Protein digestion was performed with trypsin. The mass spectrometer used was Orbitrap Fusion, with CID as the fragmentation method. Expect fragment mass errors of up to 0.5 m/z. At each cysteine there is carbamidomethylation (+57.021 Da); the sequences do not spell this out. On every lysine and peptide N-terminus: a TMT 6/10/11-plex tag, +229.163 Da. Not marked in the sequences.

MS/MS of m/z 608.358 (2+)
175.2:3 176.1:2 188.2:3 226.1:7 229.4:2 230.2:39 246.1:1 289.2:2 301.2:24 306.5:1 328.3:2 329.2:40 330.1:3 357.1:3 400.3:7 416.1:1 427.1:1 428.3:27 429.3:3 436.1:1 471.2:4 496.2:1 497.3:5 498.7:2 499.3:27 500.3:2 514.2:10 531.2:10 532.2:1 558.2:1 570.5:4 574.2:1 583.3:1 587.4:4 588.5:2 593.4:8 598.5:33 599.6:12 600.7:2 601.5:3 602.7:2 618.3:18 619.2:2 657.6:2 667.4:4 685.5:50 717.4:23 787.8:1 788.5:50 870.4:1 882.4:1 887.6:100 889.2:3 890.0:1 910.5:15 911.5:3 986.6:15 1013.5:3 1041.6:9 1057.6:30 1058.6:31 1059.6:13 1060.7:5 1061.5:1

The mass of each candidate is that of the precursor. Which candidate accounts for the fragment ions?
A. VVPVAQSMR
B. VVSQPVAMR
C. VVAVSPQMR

(C)
Count of matched b and y ions: 8 for A, 8 for B and 14 for C.

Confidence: 99%
Peak annotations: 175.2 y1; 531.2 y4; 618.3 y5; 717.4 y6; 788.5 y7; 887.6 y8; 329.2 b1; 428.3 b2; 499.3 b3; 598.5 b4; 685.5 b5; 910.5 b7; 1041.6 b8; 289.2 y2-NH3; 514.2 y4-NH3; 667.4 b5-H2O; 301.2 a1; 400.3 a2; 471.2 a3; 570.5 a4; 429.3 b2 isotope; 500.3 b3 isotope; 532.2 y4 isotope; 619.2 y5 isotope; 911.5 b7 isotope